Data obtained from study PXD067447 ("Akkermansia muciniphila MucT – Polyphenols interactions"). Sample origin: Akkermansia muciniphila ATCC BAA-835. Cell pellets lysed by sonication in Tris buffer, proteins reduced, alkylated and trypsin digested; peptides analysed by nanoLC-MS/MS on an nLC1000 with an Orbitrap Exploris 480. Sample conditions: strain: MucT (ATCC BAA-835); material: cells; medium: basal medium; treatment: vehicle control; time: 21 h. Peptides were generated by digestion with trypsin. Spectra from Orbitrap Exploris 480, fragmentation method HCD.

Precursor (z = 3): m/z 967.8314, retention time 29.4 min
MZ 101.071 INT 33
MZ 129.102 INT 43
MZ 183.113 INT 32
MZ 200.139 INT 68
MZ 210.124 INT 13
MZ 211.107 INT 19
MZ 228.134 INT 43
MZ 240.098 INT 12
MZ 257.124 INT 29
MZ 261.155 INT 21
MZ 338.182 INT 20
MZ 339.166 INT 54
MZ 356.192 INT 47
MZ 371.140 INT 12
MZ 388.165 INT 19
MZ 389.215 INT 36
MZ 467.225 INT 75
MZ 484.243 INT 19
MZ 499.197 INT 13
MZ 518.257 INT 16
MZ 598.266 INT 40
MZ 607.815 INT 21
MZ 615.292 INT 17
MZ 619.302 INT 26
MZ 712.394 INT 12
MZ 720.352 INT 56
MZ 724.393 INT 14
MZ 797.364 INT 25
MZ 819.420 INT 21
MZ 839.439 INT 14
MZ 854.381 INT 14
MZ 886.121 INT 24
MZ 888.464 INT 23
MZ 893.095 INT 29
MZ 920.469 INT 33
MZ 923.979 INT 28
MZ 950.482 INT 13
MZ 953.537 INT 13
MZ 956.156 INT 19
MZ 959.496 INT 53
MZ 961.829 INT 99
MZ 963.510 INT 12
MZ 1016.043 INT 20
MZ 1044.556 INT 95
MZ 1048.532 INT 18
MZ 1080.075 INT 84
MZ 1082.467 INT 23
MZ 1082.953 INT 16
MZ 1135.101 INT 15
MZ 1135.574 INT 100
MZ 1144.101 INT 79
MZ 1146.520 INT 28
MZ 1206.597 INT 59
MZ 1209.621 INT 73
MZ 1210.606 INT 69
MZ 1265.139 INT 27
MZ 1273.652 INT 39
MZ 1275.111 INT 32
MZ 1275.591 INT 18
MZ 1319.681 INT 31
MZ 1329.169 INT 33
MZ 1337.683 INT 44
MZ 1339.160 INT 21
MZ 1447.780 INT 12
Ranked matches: {"QVQQMQAGLAAAQEKLASQTVTTEGAGGK": "99%"}
Chemical formula: C120H205N37O44S; Mass error: +2.1 ppm; Backbone bonds with an ion: 22 of 28; Taxon: Akkermansia muciniphila; Neutral mass: 2900.472 Da; Order not shown by the fragments: Q1-V2, A12-E14, G25-A26, G27-K29
Annotation:
MZ 101.071 INT 33 <a1>
MZ 129.102 INT 43 <y1-H2O>
MZ 183.113 INT 32 <n/a>
MZ 200.139 INT 68 <a2>
MZ 210.124 INT 13 <b2-H2O>
MZ 211.107 INT 19 <b2-NH3>
MZ 228.134 INT 43 <b2>
MZ 240.098 INT 12 <n/a>
MZ 257.124 INT 29 <internal QQ>
MZ 261.155 INT 21 <y3>
MZ 338.182 INT 20 <b3-H2O>
MZ 339.166 INT 54 <b3-NH3>
MZ 356.192 INT 47 <b3>
MZ 371.140 INT 12 <n/a>
MZ 388.165 INT 19 <internal QQM>
MZ 389.215 INT 36 <y5>
MZ 467.225 INT 75 <b4-NH3>
MZ 484.243 INT 19 <n/a>
MZ 499.197 INT 13 <n/a>
MZ 518.257 INT 16 <y6>
MZ 598.266 INT 40 <b5-NH3>
MZ 607.815 INT 21 <n/a>
MZ 615.292 INT 17 <b5>
MZ 619.302 INT 26 <y7>
MZ 712.394 INT 12 <n/a>
MZ 720.352 INT 56 <y8>
MZ 724.393 INT 14 <y15++>
MZ 797.364 INT 25 <b7-NH3>
MZ 819.420 INT 21 <y9>
MZ 839.439 INT 14 <b16-H2O++>
MZ 854.381 INT 14 <b8-NH3>
MZ 886.121 INT 24 <n/a>
MZ 888.464 INT 23 <y18++>
MZ 893.095 INT 29 <n/a>
MZ 920.469 INT 33 <y10>
MZ 923.979 INT 28 <y19++>
MZ 950.482 INT 13 <y20-H2O++>
MZ 953.537 INT 13 <n/a>
MZ 956.156 INT 19 <n/a>
MZ 959.496 INT 53 <y20++>
MZ 961.829 INT 99 <parent-H2O+++>
MZ 963.510 INT 12 <n/a>
MZ 1016.043 INT 20 <y21++>
MZ 1044.556 INT 95 <y22++>
MZ 1048.532 INT 18 <y11>
MZ 1080.075 INT 84 <y23++>
MZ 1082.467 INT 23 <n/a>
MZ 1082.953 INT 16 <n/a>
MZ 1135.101 INT 15 <y24-H2O++>
MZ 1135.574 INT 100 <y12>
MZ 1144.101 INT 79 <y24++>
MZ 1146.520 INT 28 <n/a>
MZ 1206.597 INT 59 <y13>
MZ 1209.621 INT 73 <y25++>
MZ 1210.606 INT 69 <n/a>
MZ 1265.139 INT 27 <y26-NH3++>
MZ 1273.652 INT 39 <y26++>
MZ 1275.111 INT 32 <n/a>
MZ 1275.591 INT 18 <n/a>
MZ 1319.681 INT 31 <y14>
MZ 1329.169 INT 33 <y27-NH3++>
MZ 1337.683 INT 44 <y27++>
MZ 1339.160 INT 21 <n/a>
MZ 1447.780 INT 12 <y15>